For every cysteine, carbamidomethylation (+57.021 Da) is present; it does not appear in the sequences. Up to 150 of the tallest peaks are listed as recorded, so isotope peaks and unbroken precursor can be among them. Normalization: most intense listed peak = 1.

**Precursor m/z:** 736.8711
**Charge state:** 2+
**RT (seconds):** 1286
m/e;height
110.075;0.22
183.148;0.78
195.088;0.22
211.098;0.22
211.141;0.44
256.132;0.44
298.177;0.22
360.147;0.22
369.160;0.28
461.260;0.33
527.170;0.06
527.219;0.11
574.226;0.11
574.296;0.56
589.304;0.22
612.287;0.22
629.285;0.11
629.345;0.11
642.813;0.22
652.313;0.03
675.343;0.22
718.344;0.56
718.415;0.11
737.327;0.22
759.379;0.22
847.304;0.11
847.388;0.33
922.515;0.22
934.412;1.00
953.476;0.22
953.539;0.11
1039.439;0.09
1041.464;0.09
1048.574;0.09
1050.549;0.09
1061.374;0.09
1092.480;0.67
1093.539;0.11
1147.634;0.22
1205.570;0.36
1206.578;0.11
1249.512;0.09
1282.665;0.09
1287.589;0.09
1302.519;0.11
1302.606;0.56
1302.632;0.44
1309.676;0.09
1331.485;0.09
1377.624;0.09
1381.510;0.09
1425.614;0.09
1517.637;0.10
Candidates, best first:
- GIPLSASEEQAQSR (almost certain)
Modified residues: none
Chemical formula: C60H101N19O24
Calculated monoisotopic mass: 1471.7267 Da
Backbone bonds with an ion: 7 of 13
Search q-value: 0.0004
From protein: Peroxisomal fatty acid beta-oxidation multifunctional protein MFP2-like (LOC101509552, A0A1S2XDY4)
Position in protein: 707-720
Organism: Cicer arietinum
Neutral mass: 1471.728 Da
Residues whose order the peaks leave open: G1-I2, S5-A6, Q10-R14
Annotation: 589.30 is y5; 718.34 is y6 +E; 847.39 is y7 +E; 934.41 is y8 +S; 1092.48 is y10 +SA; 1205.57 is y11 +L; 1302.63 is y12 +P; 642.81 is y12-H2O(2+); 298.18 is internal-PLS; 1206.58 is y11 iso1

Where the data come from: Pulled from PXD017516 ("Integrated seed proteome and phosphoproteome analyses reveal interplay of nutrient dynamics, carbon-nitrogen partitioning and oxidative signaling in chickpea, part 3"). Biological source: Cicer arietinum. Recorded for this sample: material: seed; extract: TiO2 phosphopeptide enrichment. Digestion: trypsin. Which instrument? TripleTOF 6600.